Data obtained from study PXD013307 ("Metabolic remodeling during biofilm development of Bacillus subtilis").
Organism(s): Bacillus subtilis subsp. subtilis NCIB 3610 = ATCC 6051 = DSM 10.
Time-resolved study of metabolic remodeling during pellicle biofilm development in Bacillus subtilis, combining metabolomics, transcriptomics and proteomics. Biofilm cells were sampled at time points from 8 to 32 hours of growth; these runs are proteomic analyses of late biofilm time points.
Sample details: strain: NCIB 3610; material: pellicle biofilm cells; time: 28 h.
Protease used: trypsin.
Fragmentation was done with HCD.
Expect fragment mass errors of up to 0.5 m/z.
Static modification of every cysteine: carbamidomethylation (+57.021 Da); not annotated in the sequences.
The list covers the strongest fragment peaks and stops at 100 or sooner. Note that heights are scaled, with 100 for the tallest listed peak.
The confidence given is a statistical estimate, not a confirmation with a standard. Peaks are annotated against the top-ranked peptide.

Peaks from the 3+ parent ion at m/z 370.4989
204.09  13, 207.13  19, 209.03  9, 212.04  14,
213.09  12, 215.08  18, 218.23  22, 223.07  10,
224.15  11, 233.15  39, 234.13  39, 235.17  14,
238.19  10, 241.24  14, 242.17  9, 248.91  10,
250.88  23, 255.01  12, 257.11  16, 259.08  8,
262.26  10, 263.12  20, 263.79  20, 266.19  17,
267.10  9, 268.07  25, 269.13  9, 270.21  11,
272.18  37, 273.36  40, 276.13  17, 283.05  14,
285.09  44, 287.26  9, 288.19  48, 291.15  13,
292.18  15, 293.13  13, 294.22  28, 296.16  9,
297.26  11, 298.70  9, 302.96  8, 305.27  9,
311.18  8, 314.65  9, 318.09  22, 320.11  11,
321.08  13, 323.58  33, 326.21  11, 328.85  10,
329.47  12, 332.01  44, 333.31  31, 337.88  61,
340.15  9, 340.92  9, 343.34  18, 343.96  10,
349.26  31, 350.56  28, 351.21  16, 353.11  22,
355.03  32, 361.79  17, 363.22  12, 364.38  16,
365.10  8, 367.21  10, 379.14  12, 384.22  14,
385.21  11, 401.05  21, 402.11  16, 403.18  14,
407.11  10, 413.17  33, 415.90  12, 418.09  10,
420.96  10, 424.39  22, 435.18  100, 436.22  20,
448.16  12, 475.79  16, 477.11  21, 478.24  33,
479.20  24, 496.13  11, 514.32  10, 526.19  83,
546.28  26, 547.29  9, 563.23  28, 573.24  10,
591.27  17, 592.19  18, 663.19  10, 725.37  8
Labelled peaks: 435.18 y3 | 563.23 y4 | 424.39 y6^2 | 263.12 b2 | 337.88 y2 or b5^2 | 436.22 y3 isotope
Ranking:
1. DM[+15.9949]FHQPYR (probable, 95%)
Precursor mass error: -1.0 ppm
Bonds covered: 3 of 7
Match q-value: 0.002
Protein: Homoserine kinase (thrB, P04948)
Protein positions: 223-230
Protein's organism: Bacillus subtilis
Order not fixed by the main ion series: D1-M2, F3-H4, P6-R8